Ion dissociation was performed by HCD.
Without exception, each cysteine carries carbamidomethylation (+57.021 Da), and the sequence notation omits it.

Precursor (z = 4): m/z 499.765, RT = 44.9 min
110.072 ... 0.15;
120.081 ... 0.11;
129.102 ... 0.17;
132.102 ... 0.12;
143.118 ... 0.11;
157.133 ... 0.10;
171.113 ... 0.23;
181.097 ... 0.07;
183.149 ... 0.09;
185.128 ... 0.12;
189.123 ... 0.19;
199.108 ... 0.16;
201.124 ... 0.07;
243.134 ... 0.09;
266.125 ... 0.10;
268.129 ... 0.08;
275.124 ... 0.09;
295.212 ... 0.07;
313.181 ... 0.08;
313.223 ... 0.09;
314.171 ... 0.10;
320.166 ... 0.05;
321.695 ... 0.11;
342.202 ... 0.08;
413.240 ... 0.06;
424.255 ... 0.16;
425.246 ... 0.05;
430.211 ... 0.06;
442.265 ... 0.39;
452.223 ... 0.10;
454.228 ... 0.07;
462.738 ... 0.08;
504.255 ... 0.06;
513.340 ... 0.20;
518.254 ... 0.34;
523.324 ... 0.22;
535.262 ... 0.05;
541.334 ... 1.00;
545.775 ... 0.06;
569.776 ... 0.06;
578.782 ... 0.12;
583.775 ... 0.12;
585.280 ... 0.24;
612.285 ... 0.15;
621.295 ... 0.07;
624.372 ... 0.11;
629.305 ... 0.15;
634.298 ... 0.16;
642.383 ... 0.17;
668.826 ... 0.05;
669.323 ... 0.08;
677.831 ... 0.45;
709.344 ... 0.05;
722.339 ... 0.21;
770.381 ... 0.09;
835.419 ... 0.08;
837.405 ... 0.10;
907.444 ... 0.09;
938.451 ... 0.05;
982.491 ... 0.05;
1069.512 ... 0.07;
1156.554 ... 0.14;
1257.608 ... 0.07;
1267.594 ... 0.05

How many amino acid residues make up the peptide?
Number of residues: 18.

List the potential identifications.
KALEVTPTSSFLHHQMGL - very high

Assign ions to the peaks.
541.334 (b5), 677.831 (y12 2+), 442.265 (b4), 585.280 (y5), 171.113 (y2-H2O), 523.324 (b5-H2O), 722.339 (y6), 513.340 (a5), 189.123 (y2), 642.383 (b6), 424.255 (b4-H2O), 199.108 (int(TP)), 110.072 (imm. H), 629.305 (y11 2+), 1156.554 (y10), 132.102 (y1), 185.128 (int(AL)), 578.782 (y10 2+), 624.372 (b6-H2O), 120.081 (imm. F), 321.695 (b6 2+), 266.125 (int(HQ)), 314.171 (int(ALE)), 452.223 (y12 3+), 157.133 (int(AL-CO)), 275.124 (int(HH)), 313.223 (b3), 243.134 (int(LE)), 669.323 (y12-NH3 2+), 313.181 (b6-NH3 2+), 835.419 (y7), 342.202 (int(LEV)), 181.097 (int(TP-H2O)), 1257.608 (y11), 201.124 (int(VT)), 295.212 (b3-H2O), 569.776 (y10-H2O 2+), 413.240 (int(ALEV)), 430.211 (y4-H2O), 320.166 (y3), 535.262 (y9 2+), 668.826 (y12-H2O 2+), 982.491 (y8)